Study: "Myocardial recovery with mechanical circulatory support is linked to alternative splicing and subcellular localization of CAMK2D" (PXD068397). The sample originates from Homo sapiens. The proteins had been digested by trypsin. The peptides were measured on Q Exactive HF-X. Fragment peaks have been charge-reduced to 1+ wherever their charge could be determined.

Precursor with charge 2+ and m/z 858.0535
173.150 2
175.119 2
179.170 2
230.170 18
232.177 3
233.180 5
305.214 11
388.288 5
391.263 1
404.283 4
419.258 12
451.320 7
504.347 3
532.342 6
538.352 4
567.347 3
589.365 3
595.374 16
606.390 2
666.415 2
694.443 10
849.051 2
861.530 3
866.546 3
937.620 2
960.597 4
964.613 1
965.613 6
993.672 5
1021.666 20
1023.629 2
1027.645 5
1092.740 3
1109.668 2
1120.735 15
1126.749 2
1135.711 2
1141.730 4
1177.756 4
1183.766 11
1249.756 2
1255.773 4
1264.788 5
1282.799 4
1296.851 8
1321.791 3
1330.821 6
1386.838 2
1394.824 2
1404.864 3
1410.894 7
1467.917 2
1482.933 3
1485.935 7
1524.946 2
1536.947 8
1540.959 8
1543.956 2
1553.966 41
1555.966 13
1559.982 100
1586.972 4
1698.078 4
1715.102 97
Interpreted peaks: [(305.214, "whole tag"), (391.263, "a1+"), (419.258, "b1+"), (451.320, "y1+"), (504.347, "a2+"), (532.342, "b2+"), (538.352, "y2+"), (589.365, "b3+"), (595.374, "y3+"), (694.443, "y4+"), (849.051, "precursor-H2O++"), (993.672, "a4+"), (1021.666, "b4+"), (1092.740, "a5+"), (1120.735, "b5+"), (1126.749, "y5+"), (1177.756, "b6+"), (1183.766, "y6+"), (1264.788, "b7+"), (1296.851, "y7+"), (1715.102, "precursor+")]
Suggested sequence: (tmtpro)-NLGK(tmtpro)VGSK(tmtpro) (prob. 99%)
Molecular formula: C58[13C]21H138N14[15N]6O20; Theoretical neutral mass: 1714.0923 Da; Mass error: +0.1 ppm; Matched intensity: 45%; Bond coverage: 7 of 7; Species: Homo sapiens; Neutral mass: 1714.092 Da; Order not shown by the fragments: none